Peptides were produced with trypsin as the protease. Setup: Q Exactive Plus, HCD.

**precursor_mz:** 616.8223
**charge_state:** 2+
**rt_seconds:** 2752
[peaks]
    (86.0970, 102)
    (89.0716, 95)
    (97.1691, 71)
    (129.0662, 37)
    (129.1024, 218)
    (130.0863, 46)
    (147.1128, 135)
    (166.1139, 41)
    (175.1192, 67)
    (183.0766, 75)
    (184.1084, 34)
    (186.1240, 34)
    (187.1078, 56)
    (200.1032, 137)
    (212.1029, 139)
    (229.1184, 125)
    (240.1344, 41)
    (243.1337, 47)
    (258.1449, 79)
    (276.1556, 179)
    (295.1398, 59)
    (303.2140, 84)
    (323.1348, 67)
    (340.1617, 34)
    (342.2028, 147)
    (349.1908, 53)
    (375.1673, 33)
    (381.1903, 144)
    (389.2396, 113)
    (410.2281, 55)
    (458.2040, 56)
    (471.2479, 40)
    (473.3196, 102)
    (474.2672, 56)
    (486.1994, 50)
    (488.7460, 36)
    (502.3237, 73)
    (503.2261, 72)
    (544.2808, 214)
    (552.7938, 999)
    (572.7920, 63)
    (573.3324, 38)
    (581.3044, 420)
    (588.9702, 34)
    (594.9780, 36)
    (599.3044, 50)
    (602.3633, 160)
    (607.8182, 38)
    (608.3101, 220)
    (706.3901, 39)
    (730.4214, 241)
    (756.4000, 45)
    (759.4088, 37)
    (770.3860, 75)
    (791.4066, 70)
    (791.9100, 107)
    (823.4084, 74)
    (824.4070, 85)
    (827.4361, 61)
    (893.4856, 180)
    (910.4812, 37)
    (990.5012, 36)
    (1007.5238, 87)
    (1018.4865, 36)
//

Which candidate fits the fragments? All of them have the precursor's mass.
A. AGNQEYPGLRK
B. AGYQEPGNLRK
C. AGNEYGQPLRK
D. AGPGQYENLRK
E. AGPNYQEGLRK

Option E. Count of matched b and y ions: 6 for A, 5 for B, 5 for C, 6 for D and 12 for E.

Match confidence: firm, 99%
Interpreted peaks: 86.10 -> immonium L/I, 129.07 -> b2, 129.10 -> y1-H2O, 130.09 -> y1-NH3, 147.11 -> y1, 184.11 -> int(PN-CO), 212.10 -> int(PN), 303.21 -> y2, 323.13 -> b4-NH3, 340.16 -> b4, 375.17 -> int(PNY), 473.32 -> y4, 486.20 -> b5-NH3, 503.23 -> b5, 544.28 -> y9-NH3²⁺, 552.79 -> y9²⁺, 572.79 -> y10-NH3²⁺, 581.30 -> y10²⁺, 602.36 -> y5, 607.82 -> precursor-H2O²⁺, 608.31 -> precursor-NH3²⁺, 730.42 -> y6, 893.49 -> y7, 990.50 -> y8-NH3, 1007.52 -> y8